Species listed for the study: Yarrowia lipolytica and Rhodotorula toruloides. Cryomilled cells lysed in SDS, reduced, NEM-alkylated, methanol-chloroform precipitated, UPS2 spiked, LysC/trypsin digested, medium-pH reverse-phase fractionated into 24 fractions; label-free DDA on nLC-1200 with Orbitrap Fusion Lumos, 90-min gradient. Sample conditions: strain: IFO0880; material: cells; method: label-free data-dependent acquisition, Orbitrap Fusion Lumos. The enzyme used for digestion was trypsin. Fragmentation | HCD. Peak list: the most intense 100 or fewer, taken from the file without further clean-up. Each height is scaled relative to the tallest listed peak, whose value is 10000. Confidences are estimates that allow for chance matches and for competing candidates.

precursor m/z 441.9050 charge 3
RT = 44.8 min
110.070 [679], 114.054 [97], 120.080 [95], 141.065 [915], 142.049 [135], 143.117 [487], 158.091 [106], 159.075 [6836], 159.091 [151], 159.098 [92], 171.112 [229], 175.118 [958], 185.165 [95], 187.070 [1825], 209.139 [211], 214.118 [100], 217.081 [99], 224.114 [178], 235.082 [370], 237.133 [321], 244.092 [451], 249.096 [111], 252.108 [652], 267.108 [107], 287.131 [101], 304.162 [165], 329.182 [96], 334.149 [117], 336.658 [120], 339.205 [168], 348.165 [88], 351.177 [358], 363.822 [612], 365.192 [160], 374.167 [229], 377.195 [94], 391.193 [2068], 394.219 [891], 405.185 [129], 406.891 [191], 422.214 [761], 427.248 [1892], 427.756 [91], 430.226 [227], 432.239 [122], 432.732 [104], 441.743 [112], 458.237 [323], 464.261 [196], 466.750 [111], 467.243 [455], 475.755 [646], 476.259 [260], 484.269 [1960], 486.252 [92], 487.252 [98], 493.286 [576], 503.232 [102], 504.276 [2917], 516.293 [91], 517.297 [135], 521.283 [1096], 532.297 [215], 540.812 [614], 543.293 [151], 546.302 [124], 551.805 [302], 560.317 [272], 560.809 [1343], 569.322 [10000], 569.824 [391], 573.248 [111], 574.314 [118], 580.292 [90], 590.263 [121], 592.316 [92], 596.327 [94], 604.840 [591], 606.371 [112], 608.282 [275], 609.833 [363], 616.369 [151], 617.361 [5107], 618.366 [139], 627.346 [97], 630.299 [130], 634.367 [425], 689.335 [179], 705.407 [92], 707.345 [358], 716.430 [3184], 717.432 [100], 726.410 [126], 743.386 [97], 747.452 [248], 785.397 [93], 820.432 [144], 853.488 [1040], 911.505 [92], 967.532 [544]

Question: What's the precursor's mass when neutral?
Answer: 1322.693 Da, found by subtracting 1.00728 from the m/z and multiplying the difference by 3.

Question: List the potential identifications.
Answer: {"DAGLNHVIISER": 0.99}

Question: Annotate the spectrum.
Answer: 569.322 y10²⁺, 159.075 a2, 617.361 y5, 716.430 y6, 504.276 y4, 391.193 y3, 484.269 y8²⁺, 427.248 y7²⁺, 187.070 b2, 560.809 y10-NH3²⁺, 853.488 y7, 175.118 y1, 422.214 int(GLNH), 110.070 imm(H), 252.108 int(NH), 475.755 y8-NH3²⁺, 540.812 y9²⁺, 604.840 y11²⁺, 967.532 y8, 143.117 int(GL-CO), 244.092 b3, 569.824 y10²⁺ 13C, 351.177 int(NHV), 707.345 b7, 237.133 int(HV), 608.282 b6, 560.317 y10-H2O²⁺, 476.259 y8-NH3²⁺ 13C, 171.112 int(GL), 374.167 y3-NH3, 532.297 y9-NH3²⁺, 209.139 int(HV-CO), 464.261 int(LNHV), 689.335 b7-H2O, 224.114 int(NH-CO), 304.162 y2, 365.192 int(LNH), 820.432 b8, 618.366 y5 13C, 590.263 b6-H2O, 158.091 y1-NH3, 287.131 y2-NH3, 717.432 y6 13C, 217.081 int(SE), 487.252 y4-NH3, 596.327 y11-NH3²⁺